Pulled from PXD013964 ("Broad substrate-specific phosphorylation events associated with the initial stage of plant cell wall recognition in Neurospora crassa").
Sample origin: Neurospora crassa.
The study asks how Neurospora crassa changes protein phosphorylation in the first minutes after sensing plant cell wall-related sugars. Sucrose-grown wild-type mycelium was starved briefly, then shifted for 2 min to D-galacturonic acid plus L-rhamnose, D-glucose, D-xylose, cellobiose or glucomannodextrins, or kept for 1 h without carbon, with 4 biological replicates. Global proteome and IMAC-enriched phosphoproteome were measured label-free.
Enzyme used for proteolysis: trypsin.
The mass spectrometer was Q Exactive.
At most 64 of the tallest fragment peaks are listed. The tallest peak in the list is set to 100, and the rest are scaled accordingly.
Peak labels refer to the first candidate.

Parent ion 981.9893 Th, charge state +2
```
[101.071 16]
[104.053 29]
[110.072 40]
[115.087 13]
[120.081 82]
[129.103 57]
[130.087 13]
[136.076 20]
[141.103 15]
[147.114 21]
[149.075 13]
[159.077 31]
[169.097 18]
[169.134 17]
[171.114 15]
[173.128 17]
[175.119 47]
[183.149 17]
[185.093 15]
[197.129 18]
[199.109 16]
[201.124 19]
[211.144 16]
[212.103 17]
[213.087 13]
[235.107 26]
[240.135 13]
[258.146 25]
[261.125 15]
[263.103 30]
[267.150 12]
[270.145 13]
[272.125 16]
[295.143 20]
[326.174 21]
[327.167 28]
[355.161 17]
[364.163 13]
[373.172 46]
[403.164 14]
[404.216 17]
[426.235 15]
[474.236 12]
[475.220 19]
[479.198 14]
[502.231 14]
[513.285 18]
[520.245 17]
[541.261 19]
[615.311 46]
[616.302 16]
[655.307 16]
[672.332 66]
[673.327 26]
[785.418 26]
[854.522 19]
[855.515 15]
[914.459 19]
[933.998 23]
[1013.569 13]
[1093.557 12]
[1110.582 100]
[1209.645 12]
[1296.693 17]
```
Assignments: y1 +K 147.11, y4 +GAE 404.22, y6 +PN 615.31, y7 +G 672.33, y8 +L 785.42, y9 +E 914.46, y11 +PV 1110.58, y12 +V 1209.65, y13 +S 1296.69, b2 +TG 159.08, b3 +V 258.15, b4 +D 373.17, b5 +F 520.25, y1-H2O 129.10, y1-NH3 130.09, y7-NH3 655.31, y11-NH3 1093.56, b3-H2O 240.14, b4-H2O 355.16, b5-H2O 502.23, int(VP-CO) 169.13, int(LG) 171.11, int(VP) 197.13, int(PN) 212.10, int(FS) 235.11, int(DF) 263.10, int(FF-CO) 267.15, int(GVD) 272.13, int(FF) 295.14, int(PVE) 326.17, F immonium 120.08
Assignment: TGVDFFSVPVELGPNGAEK
Reliability: high, 99%
Mods: none
Elemental formula: C89H135N21O29
Monoisotopic mass: 1961.9735 Da
Precursor mass error: -4.8 ppm
From protein: Malate dehydrogenase (tca-16, U9WGI5)
Protein positions: 272-290
Protein's organism: Neurospora crassa
Stretches of unproven order: T1-G2, P9-V10, P14-N15, G16-E18